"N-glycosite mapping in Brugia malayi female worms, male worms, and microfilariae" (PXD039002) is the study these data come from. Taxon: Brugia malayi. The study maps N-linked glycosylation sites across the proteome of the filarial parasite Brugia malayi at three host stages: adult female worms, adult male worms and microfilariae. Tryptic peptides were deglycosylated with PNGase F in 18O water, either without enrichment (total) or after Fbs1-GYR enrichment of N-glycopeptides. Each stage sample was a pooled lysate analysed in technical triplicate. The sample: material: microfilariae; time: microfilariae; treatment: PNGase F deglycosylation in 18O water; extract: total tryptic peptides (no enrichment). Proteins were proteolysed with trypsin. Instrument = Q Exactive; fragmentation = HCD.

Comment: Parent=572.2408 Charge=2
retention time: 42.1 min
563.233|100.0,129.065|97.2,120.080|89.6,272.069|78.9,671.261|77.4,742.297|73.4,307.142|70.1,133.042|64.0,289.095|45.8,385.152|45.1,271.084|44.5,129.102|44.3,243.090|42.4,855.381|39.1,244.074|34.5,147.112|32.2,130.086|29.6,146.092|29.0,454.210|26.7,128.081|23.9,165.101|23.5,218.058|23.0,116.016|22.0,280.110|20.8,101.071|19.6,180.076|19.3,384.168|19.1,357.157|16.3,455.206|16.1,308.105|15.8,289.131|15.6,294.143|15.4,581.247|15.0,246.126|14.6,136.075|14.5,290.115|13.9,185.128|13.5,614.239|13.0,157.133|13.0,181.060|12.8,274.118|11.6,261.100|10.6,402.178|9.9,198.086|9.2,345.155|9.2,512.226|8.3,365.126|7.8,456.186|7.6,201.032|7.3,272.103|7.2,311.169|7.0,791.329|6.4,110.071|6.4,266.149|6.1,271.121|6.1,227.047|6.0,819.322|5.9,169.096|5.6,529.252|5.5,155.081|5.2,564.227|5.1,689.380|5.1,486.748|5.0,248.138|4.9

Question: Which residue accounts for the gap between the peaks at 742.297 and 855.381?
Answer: The match is leucine or isoleucine (L/I): gap 113.084, residue mass 113.084.

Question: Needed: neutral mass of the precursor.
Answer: 1142.467 Da [(m/z − 1.00728) × 2].

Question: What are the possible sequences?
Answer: QC(+57.02)LAGC(+57.02)FC(+57.02)K
Confidence: confident, 99%

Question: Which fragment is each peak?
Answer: 147.112 -> y1 | 307.142 -> y2 | 454.210 -> y3 | 614.239 -> y4 | 671.261 -> y5 | 742.297 -> y6 | 855.381 -> y7 | 289.095 -> b2 | 402.178 -> b3 | 129.102 -> y1-H2O | 130.086 -> y1-NH3 | 289.131 -> y2-H2O | 290.115 -> y2-NH3 | 271.084 -> b2-H2O | 272.069 -> b2-NH3 | 384.168 -> b3-H2O | 385.152 -> b3-NH3 | 455.206 -> b4-H2O | 456.186 -> b4-NH3 | 512.226 -> b5-H2O | 819.322 -> b7-H2O | 101.071 -> a1 | 261.100 -> a2 | 563.233 -> precursor-H2O 2+ | 129.065 -> internal AG | 157.133 -> internal LA-CO | 185.128 -> internal LA | 218.058 -> internal GC(+57.02) | 280.110 -> internal C(+57.02)F-CO | 308.105 -> internal C(+57.02)F | 345.155 -> internal C(+57.02)LA | 365.126 -> internal GC(+57.02)F | 120.080 -> immonium F | 133.042 -> immonium C(cam)

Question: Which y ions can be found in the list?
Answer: y1, y2, y3, y4, y5, y6 and y7.

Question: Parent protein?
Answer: Trypsin inhibitor, putative (Bm4303, A0A4E9F9C1), residues 129 to 137 (other genes whose proteins hold it: 1).